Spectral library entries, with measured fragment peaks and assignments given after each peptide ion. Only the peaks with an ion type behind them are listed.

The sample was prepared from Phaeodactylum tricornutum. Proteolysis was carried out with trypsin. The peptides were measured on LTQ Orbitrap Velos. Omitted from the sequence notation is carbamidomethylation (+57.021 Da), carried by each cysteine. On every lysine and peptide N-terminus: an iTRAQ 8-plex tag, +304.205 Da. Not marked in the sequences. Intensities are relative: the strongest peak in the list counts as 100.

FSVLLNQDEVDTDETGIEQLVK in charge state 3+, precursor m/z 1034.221
217.082 : 10% int DT
244.093 : 5% int QD
245.076 : 10% int DE
258.109 : 7% int EQ
346.126 : 7% int TDE
358.136 : 7% int NQD
371.194 : 5% int IEQ
451.316 : 100% y1+
452.279 : 31% b1+
461.151 : 6% int DTDE
487.176 : 9% int NQDE
539.310 : 14% b2+
550.384 : 73% y2+
610.381 : 6% a3+
620.367 : 11% b3-H2O+
638.377 : 50% b3+
663.468 : 34% y3+
751.463 : 71% b4+
774.502 : 13% y4-NH3+
791.528 : 23% y4+
864.546 : 59% b5+
902.564 : 8% y5-H2O+
920.569 : 48% y5+
978.588 : 31% b6+
1090.672 : 33% y7+
1106.649 : 16% b7+
1191.723 : 19% y8+
1221.678 : 20% b8+
1322.719 : 6% a9+
1350.716 : 35% b9+
1449.782 : 31% b10+
1564.818 : 17% b11+
1651.863 : 6% y12+
Match probability: 0.99

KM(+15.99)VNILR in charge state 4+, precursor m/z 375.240
175.119 : 19% y1+
288.203 : 13% y2+
305.210 : 30% whole tag
359.240 : 22% precursor-CH4SO++++
359.490 : 9% precursor-CH4SO++++ M+1
369.258 : 100% b1++
401.288 : 18% y3+
442.776 : 41% b2++
515.331 : 33% y4+
549.330 : 6% b4++
614.399 : 15% y5+
Match probability: 0.99